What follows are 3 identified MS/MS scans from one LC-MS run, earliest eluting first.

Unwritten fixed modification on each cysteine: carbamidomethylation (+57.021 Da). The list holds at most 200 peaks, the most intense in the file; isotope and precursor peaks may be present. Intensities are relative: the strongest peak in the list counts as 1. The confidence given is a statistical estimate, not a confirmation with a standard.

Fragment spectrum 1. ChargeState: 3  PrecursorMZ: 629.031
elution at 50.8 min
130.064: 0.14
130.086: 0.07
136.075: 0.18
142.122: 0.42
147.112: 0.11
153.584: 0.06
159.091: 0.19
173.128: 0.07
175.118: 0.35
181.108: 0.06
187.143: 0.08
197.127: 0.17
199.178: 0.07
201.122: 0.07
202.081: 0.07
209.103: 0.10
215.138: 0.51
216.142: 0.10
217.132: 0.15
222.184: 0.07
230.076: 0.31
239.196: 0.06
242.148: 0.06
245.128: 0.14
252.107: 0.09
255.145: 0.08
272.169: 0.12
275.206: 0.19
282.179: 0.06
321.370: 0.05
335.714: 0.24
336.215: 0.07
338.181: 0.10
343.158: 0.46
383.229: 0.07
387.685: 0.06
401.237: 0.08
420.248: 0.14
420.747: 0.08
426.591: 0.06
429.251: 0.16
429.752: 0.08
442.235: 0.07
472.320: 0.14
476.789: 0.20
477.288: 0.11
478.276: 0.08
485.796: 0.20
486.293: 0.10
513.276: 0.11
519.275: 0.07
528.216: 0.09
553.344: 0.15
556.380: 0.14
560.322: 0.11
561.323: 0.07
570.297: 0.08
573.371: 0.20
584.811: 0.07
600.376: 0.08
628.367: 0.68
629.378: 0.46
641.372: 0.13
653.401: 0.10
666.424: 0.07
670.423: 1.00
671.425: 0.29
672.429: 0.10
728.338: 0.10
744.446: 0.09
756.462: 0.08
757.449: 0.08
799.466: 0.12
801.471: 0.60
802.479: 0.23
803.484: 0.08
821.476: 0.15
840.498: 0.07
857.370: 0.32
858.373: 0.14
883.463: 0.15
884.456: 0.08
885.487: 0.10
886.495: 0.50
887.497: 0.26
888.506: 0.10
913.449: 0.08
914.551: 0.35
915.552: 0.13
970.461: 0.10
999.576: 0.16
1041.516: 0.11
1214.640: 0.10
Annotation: 175.118 y1 +R, 472.320 y4 +ALI, 573.371 y5 +T, 670.423 y6 +P, 335.714 y6^2, 799.466 y7 +E, 886.495 y8 +S, 999.576 y9 +I, 821.476 y14^2, 513.276 b4, 641.372 b5 +K, 885.487 b7 +PF, 1214.640 b10 +ISE, 653.401 y6-17, 215.138 a2, 383.229 PTAL internal, 216.142 a2+i, 336.215 y6^2+i, 671.425 y6+i, 672.429 y6+2i, 887.497 y8+i, 888.506 y8+2i
Putative peptide: EINRKPFISEPTALIR as its M+1 isotope [0.90]

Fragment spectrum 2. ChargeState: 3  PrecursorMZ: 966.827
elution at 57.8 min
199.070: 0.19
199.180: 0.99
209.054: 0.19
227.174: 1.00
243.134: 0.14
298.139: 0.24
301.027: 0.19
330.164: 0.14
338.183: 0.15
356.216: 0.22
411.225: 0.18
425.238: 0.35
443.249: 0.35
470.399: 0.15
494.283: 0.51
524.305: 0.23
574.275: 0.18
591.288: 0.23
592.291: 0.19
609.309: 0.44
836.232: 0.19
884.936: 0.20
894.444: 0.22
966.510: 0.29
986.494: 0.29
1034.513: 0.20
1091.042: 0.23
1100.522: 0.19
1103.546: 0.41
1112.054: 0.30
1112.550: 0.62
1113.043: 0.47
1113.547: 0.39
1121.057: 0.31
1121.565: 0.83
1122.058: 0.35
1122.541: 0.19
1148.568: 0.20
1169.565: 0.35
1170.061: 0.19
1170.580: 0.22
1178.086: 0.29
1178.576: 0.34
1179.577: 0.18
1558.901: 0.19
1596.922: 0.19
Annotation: 494.283 y3 +YRR, 609.309 y4 +D, 986.494 y17^2, 1121.057 y20^2 +PAT, 1178.086 y21^2 +N, 227.174 b2 +LI, 356.216 b3 +E, 443.249 b4 +S, 591.288 y4-18, 884.936 y15-18^2, 1112.054 y20-18^2, 1112.550 y20-17^2, 1169.565 y21-17^2, 425.238 b4-18, 524.305 b5-18, 199.180 a2, 243.134 IE internal, 330.164 IES internal, 592.291 y4-18+i, 1113.043 y20-17^2+i, 1113.547 y20-17^2+2i, 1121.565 y20^2+i, 1122.058 y20^2+2i, 1170.061 y21-17^2+i
Putative peptide: LIESVNPATGQPIAAVRPCTPDDYRR as its M+2 isotope [0.90]

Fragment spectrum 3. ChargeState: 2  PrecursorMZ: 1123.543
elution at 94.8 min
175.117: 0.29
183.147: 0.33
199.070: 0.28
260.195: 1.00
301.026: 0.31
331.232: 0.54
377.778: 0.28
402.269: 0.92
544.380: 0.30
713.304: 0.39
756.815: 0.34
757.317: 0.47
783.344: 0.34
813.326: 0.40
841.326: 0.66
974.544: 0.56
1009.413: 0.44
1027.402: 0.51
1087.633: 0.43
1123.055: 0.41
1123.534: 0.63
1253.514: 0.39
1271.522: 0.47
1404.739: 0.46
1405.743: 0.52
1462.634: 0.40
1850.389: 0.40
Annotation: 260.195 y2 +LK, 331.232 y3 +A, 402.269 y4 +A, 974.544 y10, 1087.633 y11 +L, 1404.739 y13 +WM, 841.326 b8, 1027.402 b9 +W, 1271.522 b11 +ML, 199.070 b2-18, 1253.514 b11-18, 713.304 b13-18^2, 756.815 b14-18^2, 813.326 a8, 757.317 b14-18^2+i, 1405.743 y13+i
Putative peptide: ESVGSDEHWMLATSALEAALK as its M+1 isotope [0.90]

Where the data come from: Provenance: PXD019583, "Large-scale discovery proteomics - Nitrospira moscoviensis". The sample analysed here came from Nitrospira moscoviensis. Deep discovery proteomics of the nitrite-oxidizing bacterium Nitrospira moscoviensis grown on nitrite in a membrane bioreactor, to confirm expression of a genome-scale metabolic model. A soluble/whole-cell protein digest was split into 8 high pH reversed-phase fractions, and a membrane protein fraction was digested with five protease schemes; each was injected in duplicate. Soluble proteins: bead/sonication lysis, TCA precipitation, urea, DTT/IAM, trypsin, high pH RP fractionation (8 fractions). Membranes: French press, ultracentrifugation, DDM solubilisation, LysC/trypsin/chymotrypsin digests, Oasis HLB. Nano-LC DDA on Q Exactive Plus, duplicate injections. Experimental condition: run type: fraction series; strain: M-1; genome: NZ_CP011801.1; material: cells; medium: NOB mineral salts medium with nitrite; setting: membrane bioreactor, steady state; extract: soluble protein fraction, high pH reversed-phase fractionated; fraction: high pH fraction 6. Digestion enzyme: trypsin.